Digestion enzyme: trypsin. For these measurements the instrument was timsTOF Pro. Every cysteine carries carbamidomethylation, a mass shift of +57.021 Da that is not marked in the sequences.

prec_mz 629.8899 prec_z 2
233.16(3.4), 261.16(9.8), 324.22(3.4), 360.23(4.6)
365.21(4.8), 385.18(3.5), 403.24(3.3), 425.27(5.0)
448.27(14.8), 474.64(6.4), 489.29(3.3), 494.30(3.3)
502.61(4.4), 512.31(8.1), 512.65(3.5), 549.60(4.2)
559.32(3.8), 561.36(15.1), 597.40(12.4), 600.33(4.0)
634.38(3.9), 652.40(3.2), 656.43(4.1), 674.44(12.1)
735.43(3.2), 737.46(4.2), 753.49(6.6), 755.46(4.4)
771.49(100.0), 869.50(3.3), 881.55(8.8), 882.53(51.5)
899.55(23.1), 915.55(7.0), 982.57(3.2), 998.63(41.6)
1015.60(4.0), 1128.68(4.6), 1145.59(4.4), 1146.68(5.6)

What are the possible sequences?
{"LFVQPLITSLK": "99%"}

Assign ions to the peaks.
233.16	a2
261.16	b2
360.23	b3
425.27	int PLIT
448.27	y4
561.36	y5
656.43	y6-H2O
674.44	y6
753.49	y7-H2O
771.49	y7
881.55	y8-H2O
882.53	y8-NH3
899.55	y8
982.57	b9-NH3
998.63	y9
1128.68	y10-NH3